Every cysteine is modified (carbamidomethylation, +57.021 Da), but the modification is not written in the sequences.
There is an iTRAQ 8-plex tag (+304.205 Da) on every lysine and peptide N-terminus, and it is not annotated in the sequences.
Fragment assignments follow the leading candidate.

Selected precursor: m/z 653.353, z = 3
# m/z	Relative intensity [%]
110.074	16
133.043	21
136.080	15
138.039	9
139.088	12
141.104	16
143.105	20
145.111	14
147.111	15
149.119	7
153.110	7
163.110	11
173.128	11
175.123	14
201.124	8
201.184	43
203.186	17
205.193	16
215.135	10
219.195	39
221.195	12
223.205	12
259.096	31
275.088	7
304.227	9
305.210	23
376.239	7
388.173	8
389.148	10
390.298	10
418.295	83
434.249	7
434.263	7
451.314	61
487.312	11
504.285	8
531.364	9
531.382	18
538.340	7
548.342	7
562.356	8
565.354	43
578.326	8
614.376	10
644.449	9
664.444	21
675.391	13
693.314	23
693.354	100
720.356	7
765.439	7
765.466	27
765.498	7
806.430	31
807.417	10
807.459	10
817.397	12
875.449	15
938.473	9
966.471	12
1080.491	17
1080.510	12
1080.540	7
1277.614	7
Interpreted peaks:
ion	m/z
y1	451.314
y2	565.354
y4	765.466
b1	418.295
b2	578.326
b3	693.354
b4	806.430
b5	966.471
b6	1080.510
y2-NH3	548.342
b8-NH3	1277.614
a1	390.298
a5	938.473
int. CDL	389.148
immonium C(cam)	133.043
intact tag	305.210
Putative peptide: LCDLCNITVNK
Confidence: 0.99
Other contenders: none found
Monoisotopic mass: 1957.0586 Da | Measured neutral mass: 1957.037 Da | Order not fixed by the main ion series: T8-V9

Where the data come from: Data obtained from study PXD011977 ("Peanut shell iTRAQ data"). Sample from Arachis hypogaea. Conditions of this sample: run type: fraction series; material: shell; extract: high-pH reversed-phase peptide fraction; itraq channels: mixed treatment conditions. Enzyme: trypsin. The instrument used was TripleTOF 5600.